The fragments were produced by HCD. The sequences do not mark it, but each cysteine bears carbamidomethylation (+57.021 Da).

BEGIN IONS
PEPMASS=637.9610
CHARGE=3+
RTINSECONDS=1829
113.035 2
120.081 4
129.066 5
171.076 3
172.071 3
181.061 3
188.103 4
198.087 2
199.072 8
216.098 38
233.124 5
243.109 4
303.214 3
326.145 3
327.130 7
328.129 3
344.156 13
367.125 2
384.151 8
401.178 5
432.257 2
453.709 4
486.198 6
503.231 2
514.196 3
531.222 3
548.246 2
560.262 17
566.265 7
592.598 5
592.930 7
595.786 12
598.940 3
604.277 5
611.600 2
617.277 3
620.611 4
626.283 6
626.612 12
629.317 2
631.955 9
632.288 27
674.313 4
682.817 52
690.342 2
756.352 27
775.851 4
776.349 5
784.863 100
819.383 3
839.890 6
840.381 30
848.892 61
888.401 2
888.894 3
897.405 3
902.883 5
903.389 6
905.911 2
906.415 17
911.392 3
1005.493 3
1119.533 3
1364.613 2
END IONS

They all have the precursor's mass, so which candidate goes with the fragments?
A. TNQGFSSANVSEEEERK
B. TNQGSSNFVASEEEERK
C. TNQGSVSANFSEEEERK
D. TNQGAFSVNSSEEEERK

Answer: A
In terms of matched b and y ions, the counts are 19 for A, 13 for B, 14 for C and 13 for D.

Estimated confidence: very high
Marked peaks:
120.081 → imm. F
188.103 → a2
198.087 → b2-H2O
199.072 → b2-NH3
216.098 → b2
243.109 → NQ internal
303.214 → y2
326.145 → b3-H2O
327.130 → b3-NH3
344.156 → b3
384.151 → b4-NH3
401.178 → b4
432.257 → y3
453.709 → y7 2+
531.222 → b5-NH3
548.246 → b5
560.262 → y9 2+
566.265 → y15 3+
595.786 → y10 2+
604.277 → y16 3+
631.955 → precursor-H2O 3+
632.288 → precursor-NH3 3+
682.817 → y12 2+
690.342 → y5
756.352 → y13 2+
775.851 → y14-H2O 2+
776.349 → y14-NH3 2+
784.863 → y14 2+
819.383 → y6
839.890 → y15-H2O 2+
840.381 → y15-NH3 2+
848.892 → y15 2+
888.401 → y7-H2O
897.405 → y16-NH3 2+
905.911 → y16 2+
906.415 → y7
1005.493 → y8
1119.533 → y9